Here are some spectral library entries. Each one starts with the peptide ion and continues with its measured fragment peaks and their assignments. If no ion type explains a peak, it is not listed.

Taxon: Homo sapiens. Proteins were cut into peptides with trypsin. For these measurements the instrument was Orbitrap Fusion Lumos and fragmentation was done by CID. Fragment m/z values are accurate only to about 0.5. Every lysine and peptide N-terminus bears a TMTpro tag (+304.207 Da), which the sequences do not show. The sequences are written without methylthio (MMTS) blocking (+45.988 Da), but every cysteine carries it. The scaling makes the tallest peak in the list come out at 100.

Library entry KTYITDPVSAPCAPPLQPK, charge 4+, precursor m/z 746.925
451.26	3	y1
492.39	43	y6++
528.00	2	y7++
548.37	53	y2
549.29	13	y2 13C
651.03	4	y9++
676.41	3	y3
764.17	5	b8++
807.59	4	b9++
843.12	31	b10++
886.53	3	y5
966.05	6	b12++
983.57	9	y6 or b3-H2O
1001.68	100	b3 or b13++
1155.37	3	b16++
1219.25	6	b17++
Estimated probability: 99%